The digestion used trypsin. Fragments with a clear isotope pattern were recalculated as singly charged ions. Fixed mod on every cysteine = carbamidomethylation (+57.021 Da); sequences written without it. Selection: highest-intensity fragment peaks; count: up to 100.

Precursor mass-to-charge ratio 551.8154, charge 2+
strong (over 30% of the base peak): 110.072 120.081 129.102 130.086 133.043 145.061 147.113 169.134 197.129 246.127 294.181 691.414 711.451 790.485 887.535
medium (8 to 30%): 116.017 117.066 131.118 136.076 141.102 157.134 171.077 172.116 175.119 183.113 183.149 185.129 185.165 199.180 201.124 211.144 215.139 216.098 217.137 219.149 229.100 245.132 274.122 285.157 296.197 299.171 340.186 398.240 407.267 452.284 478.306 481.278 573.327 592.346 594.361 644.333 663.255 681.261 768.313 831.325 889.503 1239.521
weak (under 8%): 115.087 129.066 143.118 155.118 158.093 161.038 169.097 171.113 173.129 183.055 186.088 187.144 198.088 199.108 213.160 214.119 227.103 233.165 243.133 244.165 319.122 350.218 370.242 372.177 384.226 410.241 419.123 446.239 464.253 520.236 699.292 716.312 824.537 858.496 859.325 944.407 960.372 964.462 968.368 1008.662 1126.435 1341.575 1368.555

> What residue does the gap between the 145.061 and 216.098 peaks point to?
The interval measures 71.037 and matches alanine (A), residue mass 71.037.

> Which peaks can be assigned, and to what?
y1+ 147.113 | y2+ 294.181 | y3+ 407.267 | y4+ 478.306 | y5+ 592.346 | y6+ 691.414 | y7+ 790.485 | y8+ 887.535 | b2+ 145.061 | b3+ 216.098 | y1-H2O+ 129.102 | y1-NH3+ 130.086 | b3-H2O+ 198.088 | a2+ 117.066 | internal VNA 285.157 | internal PVV 296.197 | internal NAL 299.171 | internal VVNA 384.226 | internal VNAL 398.240 | internal PVVN 410.241 | internal NALF 446.239 | internal PVVNA 481.278 | internal PVVNAL 594.361 | imm. F 120.081

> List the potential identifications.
{"SGAPVVNALFK": "confident"}

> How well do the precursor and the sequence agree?
From the calculated m/z, 551.8164, an error of -1.8 ppm follows.

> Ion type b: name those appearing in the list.
b2 and b3.

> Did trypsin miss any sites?
None present.

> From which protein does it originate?
Inositol-3-phosphate synthase (LOC118271915, A0A9R0DMG0, Spodoptera frugiperda), residues 471 to 481 (other genes whose proteins hold it: 1).